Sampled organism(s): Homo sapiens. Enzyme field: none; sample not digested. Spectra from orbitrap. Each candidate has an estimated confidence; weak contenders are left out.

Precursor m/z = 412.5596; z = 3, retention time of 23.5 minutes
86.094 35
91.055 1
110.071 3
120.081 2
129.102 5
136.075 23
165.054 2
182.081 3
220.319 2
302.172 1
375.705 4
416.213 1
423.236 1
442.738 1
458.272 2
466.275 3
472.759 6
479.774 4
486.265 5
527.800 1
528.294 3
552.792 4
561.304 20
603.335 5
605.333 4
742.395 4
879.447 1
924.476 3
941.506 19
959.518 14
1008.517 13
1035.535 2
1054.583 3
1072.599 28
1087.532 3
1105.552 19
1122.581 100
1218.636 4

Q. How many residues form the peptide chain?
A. Peptide length = 9 residues.

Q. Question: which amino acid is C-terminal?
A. Tyrosine, written Y.

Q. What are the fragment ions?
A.
182.081 → y1 +Y
466.275 → y3 +RK
603.335 → y4 +H
302.172 → y4++
375.705 → y5++ +F
879.447 → y6 +E
1035.535 → y7 +R
1122.581 → y8 +S
486.265 → b4
1054.583 → b8
527.800 → b8++
1105.552 → y8-NH3
552.792 → y8-H2O++
458.272 → a4
86.094 → immonium L/I
110.071 → immonium H
120.081 → immonium F
136.075 → immonium Y

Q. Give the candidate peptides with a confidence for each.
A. {"ISREFHRKY": "99%"}

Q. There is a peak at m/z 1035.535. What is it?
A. m/z 1035.535 is due to y7, that is, the last 7 residues (REFHRKY), charge 1+.

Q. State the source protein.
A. Alpha-crystallin B chain (CRYAB, P02511), residues 114 to 122.

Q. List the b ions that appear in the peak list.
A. b4 and b8.

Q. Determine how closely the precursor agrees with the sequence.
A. The theoretical value, m/z 412.5596, yields a relative error of -0.1 ppm.